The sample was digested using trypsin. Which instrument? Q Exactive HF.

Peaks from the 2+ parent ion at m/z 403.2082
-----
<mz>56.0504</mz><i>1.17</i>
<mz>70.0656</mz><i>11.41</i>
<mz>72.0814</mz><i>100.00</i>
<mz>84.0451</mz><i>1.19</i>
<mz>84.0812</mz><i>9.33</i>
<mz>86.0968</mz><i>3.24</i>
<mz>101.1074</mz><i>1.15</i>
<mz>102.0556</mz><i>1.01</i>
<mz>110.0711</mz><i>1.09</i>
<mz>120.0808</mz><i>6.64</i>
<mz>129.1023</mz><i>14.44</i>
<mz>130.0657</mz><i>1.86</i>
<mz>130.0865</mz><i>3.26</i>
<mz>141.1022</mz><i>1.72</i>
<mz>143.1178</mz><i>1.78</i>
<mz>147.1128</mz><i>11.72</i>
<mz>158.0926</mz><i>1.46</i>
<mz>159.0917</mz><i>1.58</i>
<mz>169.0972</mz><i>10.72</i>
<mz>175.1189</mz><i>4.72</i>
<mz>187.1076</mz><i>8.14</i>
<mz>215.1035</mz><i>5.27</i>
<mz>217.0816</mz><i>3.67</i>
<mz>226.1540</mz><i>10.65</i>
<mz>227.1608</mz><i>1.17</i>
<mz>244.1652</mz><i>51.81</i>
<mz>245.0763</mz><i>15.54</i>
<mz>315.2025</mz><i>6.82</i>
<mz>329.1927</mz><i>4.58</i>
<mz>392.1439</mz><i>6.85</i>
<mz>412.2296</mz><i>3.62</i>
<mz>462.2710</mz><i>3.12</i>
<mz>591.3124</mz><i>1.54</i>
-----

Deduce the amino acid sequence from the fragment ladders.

Taking the precursor at m/z 403.2082 with its charge of 2+, we get a neutral mass of 804.402 Da.

y ladder, read from the C-terminal end, beginning with water plus a proton (19.018):
y1 147.1128: +128.0950 = K
y2 244.1652: +97.0524 = P
y3 315.2025: +71.0373 = A
y4 462.2710: +147.0685 = F
y5 591.3124: +129.0414 = E
Going from the last y ion to the whole peptide (MH+): 214.10 = a gap that may be D + V (this step gives no order)

Together the steps give [214.10 Da]EFAPK, with each open stretch written as its mass.

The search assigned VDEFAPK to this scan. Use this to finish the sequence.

214.10: VD, 214.095 by calculation
Whole peptide: calculated 804.402 Da, measured 804.402.

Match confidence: 99%
Peak labels:
imm. P 70.0656
imm. V 72.0814
imm. E-H2O 84.0451
imm. K-NH3 84.0812
imm. K 101.1074
imm. E 102.0556
imm. F 120.0808
y1-H2O 129.1023
y1-NH3 130.0865
int. AP-CO 141.1022
y1 147.1128
int. AP 169.0972
a2 187.1076
b2 215.1035
int. DE-CO 217.0816
y2-H2O 226.1540
y2 244.1652
int. DE 245.0763
y3 315.2025
int. DEF 392.1439
y4 462.2710
y5 591.3124